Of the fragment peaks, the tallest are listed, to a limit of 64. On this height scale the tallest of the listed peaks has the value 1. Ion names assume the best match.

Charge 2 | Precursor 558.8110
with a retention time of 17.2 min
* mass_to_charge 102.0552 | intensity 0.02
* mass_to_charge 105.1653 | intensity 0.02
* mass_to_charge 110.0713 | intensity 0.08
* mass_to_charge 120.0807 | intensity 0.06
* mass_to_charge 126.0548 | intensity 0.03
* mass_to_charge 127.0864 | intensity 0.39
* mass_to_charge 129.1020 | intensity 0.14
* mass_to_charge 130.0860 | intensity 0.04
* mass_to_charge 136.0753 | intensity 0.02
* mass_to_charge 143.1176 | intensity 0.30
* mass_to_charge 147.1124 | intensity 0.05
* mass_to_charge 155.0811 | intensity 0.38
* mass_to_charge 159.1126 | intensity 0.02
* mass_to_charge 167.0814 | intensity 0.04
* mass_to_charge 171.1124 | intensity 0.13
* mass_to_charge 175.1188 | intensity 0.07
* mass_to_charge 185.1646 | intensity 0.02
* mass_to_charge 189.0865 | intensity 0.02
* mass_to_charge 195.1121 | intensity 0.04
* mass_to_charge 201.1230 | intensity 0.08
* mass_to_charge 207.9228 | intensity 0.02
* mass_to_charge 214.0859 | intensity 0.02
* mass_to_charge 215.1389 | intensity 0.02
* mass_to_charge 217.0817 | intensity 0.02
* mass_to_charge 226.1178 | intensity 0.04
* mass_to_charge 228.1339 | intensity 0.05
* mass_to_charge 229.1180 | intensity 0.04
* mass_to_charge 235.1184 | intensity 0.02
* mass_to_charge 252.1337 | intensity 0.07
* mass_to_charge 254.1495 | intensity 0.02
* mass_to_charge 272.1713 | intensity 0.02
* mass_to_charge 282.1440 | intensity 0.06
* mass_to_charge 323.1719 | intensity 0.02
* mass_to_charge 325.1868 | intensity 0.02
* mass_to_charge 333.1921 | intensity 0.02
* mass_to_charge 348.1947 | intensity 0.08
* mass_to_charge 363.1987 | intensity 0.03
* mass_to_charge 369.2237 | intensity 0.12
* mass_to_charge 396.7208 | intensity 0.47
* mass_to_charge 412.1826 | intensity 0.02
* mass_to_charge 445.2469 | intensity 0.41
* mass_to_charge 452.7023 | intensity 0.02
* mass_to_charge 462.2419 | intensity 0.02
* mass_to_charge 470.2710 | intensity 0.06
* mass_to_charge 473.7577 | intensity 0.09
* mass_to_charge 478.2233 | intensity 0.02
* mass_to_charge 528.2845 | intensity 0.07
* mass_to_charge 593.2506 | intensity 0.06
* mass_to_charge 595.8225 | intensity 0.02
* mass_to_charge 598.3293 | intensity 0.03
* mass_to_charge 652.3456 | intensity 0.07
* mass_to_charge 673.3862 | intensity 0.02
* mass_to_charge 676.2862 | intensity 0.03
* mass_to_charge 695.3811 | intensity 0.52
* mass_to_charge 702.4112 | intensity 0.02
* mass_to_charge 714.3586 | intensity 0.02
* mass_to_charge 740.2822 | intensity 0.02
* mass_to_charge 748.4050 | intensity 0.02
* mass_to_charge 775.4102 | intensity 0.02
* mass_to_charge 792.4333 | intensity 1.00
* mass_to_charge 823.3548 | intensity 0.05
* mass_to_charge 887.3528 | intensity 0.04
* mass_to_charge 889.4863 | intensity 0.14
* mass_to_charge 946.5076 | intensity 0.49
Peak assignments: 175.1188 [y_1+ +R], 272.1713 [y_2+ +P], 369.2237 [y_3+ +P], 470.2710 [y_4+ +T], 598.3293 [y_5+ +Q], 695.3811 [y_6+ +P], 348.1947 [y_6++], 792.4333 [y_7+ +P], 396.7208 [y_7++], 889.4863 [y_8+ +P], 445.2469 [y_8++], 946.5076 [y_9+ +G], 473.7577 [y_9++], 171.1124 [b_2+ +AV], 228.1339 [b_3+ +G], 325.1868 [b_4+ +P], 775.4102 [y_7-NH3+], 143.1176 [a_2+], 127.0864 [int(GP-CO)], 155.0811 [int(GP)], 195.1121 [int(PP)], 226.1178 [int(PQ)], 252.1337 [int(GPP)], 254.1495 [int(VGP)], 323.1719 [int(PPQ)]
Rank 1: AVGPPPQTPPR, probability 99%
Mods: none
Molecular formula: C50H81N15O14
Monoisotopic mass: 1115.6087 Da
Bonds covered: 9 of 10
Species: Homo sapiens

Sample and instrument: Sample species: Homo sapiens. Recorded for this sample: material: right atrium biopsy; clinical group: mitral valve regurgitation; fraction: 11. Protein digestion was performed with trypsin. Spectra from Q Exactive, fragmentation method HCD.